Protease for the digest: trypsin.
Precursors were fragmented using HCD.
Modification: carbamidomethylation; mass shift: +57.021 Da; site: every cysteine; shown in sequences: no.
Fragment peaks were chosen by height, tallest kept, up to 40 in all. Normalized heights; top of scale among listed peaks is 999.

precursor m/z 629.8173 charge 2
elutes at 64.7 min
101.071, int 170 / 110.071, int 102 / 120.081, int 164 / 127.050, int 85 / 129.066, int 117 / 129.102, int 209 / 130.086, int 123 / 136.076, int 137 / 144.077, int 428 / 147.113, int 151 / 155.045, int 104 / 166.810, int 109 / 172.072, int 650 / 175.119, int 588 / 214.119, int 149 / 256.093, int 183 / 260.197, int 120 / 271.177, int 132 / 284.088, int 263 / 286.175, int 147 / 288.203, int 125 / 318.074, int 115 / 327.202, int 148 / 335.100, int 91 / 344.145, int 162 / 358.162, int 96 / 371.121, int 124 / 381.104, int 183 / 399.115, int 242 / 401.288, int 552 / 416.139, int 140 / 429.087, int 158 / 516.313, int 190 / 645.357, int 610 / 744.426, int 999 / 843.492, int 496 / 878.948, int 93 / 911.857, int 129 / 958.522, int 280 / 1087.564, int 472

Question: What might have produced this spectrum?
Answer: (carb)-QEDVVEDLLR
Probability: 0.99
Also possible: none found

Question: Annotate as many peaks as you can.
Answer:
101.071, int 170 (Q immonium) / 110.071, int 102 (unknown) / 120.081, int 164 (unknown) / 127.050, int 85 (unknown) / 129.066, int 117 (unknown) / 129.102, int 209 (unknown) / 130.086, int 123 (unknown) / 136.076, int 137 (unknown) / 144.077, int 428 (a1+) / 147.113, int 151 (unknown) / 155.045, int 104 (unknown) / 166.810, int 109 (unknown) / 172.072, int 650 (b1+) / 175.119, int 588 (y1+) / 214.119, int 149 (unknown) / 256.093, int 183 (unknown) / 260.197, int 120 (unknown) / 271.177, int 132 (y2-NH3+) / 284.088, int 263 (b2-NH3+) / 286.175, int 147 (unknown) / 288.203, int 125 (y2+) / 318.074, int 115 (unknown) / 327.202, int 148 (unknown) / 335.100, int 91 (unknown) / 344.145, int 162 (int(EDV)) / 358.162, int 96 (int(EDL)) / 371.121, int 124 (unknown) / 381.104, int 183 (unknown) / 399.115, int 242 (b3-NH3+) / 401.288, int 552 (y3+) / 416.139, int 140 (b3+) / 429.087, int 158 (unknown) / 516.313, int 190 (y4+) / 645.357, int 610 (y5+) / 744.426, int 999 (y6+) / 843.492, int 496 (y7+) / 878.948, int 93 (unknown) / 911.857, int 129 (unknown) / 958.522, int 280 (y8+) / 1087.564, int 472 (y9+)

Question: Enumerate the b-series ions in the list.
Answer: b1 and b3.

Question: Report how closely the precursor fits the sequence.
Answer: m/z (calc) = 629.8173; error = 0.0 ppm.

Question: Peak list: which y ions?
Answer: y1, y2, y3, y4, y5, y6, y7, y8 and y9.

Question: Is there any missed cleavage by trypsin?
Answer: Count: 0.